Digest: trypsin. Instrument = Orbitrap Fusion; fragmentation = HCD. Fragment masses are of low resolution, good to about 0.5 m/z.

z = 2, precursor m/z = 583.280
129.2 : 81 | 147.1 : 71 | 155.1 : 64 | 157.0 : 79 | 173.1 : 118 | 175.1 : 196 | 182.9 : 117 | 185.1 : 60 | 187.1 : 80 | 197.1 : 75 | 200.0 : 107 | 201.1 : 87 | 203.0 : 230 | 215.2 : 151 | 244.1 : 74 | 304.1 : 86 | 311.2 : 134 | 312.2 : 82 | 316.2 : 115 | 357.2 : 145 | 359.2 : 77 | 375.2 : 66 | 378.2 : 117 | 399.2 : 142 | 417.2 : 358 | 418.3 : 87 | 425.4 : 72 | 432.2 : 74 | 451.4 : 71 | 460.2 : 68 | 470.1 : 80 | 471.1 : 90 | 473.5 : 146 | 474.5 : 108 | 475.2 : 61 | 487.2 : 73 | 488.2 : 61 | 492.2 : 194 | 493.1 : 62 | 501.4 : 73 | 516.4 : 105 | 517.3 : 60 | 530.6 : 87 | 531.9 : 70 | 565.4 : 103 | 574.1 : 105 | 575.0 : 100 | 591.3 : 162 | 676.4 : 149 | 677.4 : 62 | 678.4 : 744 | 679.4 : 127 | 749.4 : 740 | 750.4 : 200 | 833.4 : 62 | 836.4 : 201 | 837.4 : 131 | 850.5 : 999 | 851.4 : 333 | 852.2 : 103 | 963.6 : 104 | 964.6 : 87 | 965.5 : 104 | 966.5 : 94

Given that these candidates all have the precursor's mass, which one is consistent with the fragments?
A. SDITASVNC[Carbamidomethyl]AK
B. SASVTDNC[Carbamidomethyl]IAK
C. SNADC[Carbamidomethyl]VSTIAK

Answer: A (SDITASVNC[Carbamidomethyl]AK).

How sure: near certain
Fragment matches:
- 147.1: y1
- 378.2: y3
- 492.2: y4
- 591.3: y5
- 678.4: y6
- 749.4: y7
- 375.2: y7(2+)
- 850.5: y8
- 963.6: y9
- 203.0: b2
- 316.2: b3
- 417.2: b4
- 129.2: y1-H2O
- 833.4: y8-NH3
- 185.1: b2-H2O
- 399.2: b4-H2O
- 175.1: a2
- 460.2: a5
- 418.3: b4 13C
- 493.1: y4 13C
- 679.4: y6 13C
- 750.4: y7 13C
- 851.4: y8 13C